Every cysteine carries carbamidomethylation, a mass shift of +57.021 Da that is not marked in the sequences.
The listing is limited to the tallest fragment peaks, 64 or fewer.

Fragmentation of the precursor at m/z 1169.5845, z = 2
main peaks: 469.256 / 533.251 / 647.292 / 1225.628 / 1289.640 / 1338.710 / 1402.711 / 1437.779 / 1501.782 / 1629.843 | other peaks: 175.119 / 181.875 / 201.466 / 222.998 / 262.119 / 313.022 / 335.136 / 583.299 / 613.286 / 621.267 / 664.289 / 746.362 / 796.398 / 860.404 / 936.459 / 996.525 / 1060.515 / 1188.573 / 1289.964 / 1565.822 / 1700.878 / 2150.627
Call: GVGYNFAQVLTQSLNVNPNM(ox)R
Probability correct: 99%
Close rivals: none
Matched intensity: 87%
Cleavages seen: 12 of 20
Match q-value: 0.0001
Protein: Small ribosomal subunit protein uS13 (rps13p, A0A060HPB0)
Protein positions: 32-52
Observed mass: 2337.154 Da
Order not fixed by the main ion series: G1-F6, S13-L14, P18-M20
Fragment matches: 175.119: y1, 262.119: internal-NF, 335.136: internal-GYN, 469.256: y4-CH4SO, 533.251: y4, 583.299: y5-CH4SO, 621.267: b6-NH3, 647.292: y5, 746.362: y6, 860.404: y7, 936.459: b9, 996.525: y9-CH4SO, 1060.515: y9, 1188.573: y10, 1225.628: y11-CH4SO, 1289.640: y11, 1338.710: y12-CH4SO, 1402.711: y12, 1437.779: y13-CH4SO, 1501.782: y13, 1629.843: y14, 1700.878: y15

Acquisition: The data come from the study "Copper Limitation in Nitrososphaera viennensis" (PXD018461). Sample source (organism): Nitrososphaera viennensis EN76. The sample: strain: EN76; material: cells; treatment: copper limitation (TETA chelator); time: 13 days; extract: TRIzol protein extract. Protease: trypsin. Measured on Q Exactive Plus. Processing: isotope clusters collapsed and converted to charge 1; other peaks left as measured.